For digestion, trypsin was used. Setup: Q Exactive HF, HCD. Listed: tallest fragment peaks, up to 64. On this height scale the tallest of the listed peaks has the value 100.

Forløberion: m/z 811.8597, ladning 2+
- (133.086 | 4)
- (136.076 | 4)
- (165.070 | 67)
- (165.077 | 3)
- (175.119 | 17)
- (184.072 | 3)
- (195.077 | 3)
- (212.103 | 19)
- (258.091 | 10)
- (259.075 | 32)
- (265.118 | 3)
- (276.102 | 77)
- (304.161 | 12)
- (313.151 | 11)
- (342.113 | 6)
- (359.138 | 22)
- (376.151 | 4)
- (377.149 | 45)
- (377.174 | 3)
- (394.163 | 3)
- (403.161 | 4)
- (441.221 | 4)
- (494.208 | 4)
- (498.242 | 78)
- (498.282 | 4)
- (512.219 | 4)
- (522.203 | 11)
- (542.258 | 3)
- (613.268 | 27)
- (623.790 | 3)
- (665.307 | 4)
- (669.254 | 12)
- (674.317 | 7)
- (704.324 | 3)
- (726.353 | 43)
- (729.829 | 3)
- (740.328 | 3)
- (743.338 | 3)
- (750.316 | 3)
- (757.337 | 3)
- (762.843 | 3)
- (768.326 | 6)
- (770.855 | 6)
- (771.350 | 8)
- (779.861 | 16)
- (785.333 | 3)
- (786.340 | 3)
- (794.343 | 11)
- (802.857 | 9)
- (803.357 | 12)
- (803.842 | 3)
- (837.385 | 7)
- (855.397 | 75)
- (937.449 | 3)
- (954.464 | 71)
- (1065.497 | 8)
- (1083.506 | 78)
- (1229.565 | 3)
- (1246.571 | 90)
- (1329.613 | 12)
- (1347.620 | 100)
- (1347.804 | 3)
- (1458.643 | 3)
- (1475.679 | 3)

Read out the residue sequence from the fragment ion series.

The precursor sits at m/z 811.8597 with charge 2+, so the neutral mass is 1621.705 Da.

With water plus a proton (19.018) as the starting point, the y ladder from the C-terminus reads:
y1 175.119: +156.101 = R
y2 304.161: +129.042 = E
y3 441.221: +137.060 = H
y4 498.242: +57.021 = G
y5 613.268: +115.026 = D
y6 726.353: +113.085 = L/I
y7 855.397: +129.044 = E
y8 954.464: +99.067 = V
y9 1083.506: +129.042 = E
y10 1246.571: +163.065 = Y
y11 1347.620: +101.049 = T
y12 1475.679: +128.059 = Q
Intact peptide (MH+) less the final y ion: 147.03 = M(+15.99)

b ions read from the N-terminal end; the starting point is a proton (1.007):
b2 276.102: +275.095 = a gap that fits M(+15.99) + Q (order open)
b3 377.149: +101.047 = T
b5 669.254: +292.105 = a gap that fits E + Y (order open)
b6 768.326: +99.072 = V

The sequence assigned to this spectrum is M[Oxidation]QTYEVELDGHER, and its computed mass is 1621.704 Da. The masses do not tell L from I, so that choice is not read from the ladders.

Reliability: very high
Peak labels: 1347.620 = y11 | 1246.571 = y10 | 498.242 = y4 | 1083.506 = y9 | 276.102 = b2 | 855.397 = y7 | 954.464 = y8 | 377.149 = b3 | 726.353 = y6 | 259.075 = b2-17 | 613.268 = y5 | 359.138 = b3-18 | 212.103 = b2-64 | 175.119 = y1 | 779.861 = precursor-64(2+) | 1329.613 = y11-18 | 803.357 = precursor-18(2+) 13C | 304.161 = y2 | 669.254 = b5 | 313.151 = b3-64 | 522.203 = b4-18 | 258.091 = b2-18 | 802.857 = precursor-18(2+) | 1065.497 = y9-18 | 837.385 = y7-18 | 674.317 = y11(2+) | 768.326 = b6 | 136.076 = imm. Y | 665.307 = y11-18(2+) | 376.151 = int. TYE-18 | 441.221 = y3 | 1475.679 = y12 | 394.163 = int. TYE | 1458.643 = y12-17 | 729.829 = y12-17(2+) | 265.118 = int. TY | 750.316 = b6-18 | 740.328 = a6 | 542.258 = y9(2+) | 623.790 = y10(2+) | 704.324 = b6-64